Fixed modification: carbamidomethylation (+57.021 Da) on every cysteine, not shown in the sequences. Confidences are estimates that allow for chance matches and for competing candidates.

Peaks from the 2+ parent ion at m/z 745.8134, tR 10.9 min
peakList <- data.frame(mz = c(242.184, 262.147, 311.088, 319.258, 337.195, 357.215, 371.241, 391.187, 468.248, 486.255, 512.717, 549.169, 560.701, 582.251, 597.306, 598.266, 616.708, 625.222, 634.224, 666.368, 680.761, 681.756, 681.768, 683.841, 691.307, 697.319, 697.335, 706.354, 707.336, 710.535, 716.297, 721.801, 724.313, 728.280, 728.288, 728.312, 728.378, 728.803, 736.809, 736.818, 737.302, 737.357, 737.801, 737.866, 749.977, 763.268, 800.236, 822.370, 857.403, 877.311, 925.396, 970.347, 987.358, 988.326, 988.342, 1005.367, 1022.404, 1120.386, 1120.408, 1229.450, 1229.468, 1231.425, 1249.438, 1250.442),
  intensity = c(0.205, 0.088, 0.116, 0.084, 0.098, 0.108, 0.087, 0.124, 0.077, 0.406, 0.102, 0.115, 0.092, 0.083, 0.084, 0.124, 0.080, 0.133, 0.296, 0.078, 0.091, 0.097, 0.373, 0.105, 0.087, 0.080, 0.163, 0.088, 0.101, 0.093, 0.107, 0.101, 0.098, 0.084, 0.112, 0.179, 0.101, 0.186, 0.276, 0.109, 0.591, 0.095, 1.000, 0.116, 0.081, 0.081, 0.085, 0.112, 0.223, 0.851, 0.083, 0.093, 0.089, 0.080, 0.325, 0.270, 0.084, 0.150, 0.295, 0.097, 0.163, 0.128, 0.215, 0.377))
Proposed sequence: KLEDQNEY[+79.9663]ESR (0.99)
Modifications: phosphorylation on Y8; Elemental formula: C58H92N17O27P; Calculated monoisotopic mass: 1489.6086 Da; Mass error: +2.4 ppm; Backbone bonds with an ion: 9 of 10; Organism: Homo sapiens; Residues whose order the peaks leave open: S10-R11
Identified fragments:
737.801: prec-NH3++ isotope
877.311: y6
737.302: prec-NH3++
486.255: b4
681.768: y10++
988.342: y7-NH3
634.224: y4
736.809: prec-H2O++
1005.367: y7
857.403: b7
1249.438: y9
242.184: b2
1229.468: b9
1120.386: y8
625.222: y9++
1231.425: y9-H2O
391.187: y3
560.701: y8++
987.358: y7-H2O
262.147: y2
763.268: y5
616.708: y9-NH3++
468.248: b4-H2O

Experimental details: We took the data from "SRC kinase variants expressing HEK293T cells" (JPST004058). Organism: Homo sapiens. Sample conditions: strain: HEK293T; material: cell lysate; extract: TiO2 phosphopeptide enrichment. Protease used: trypsin.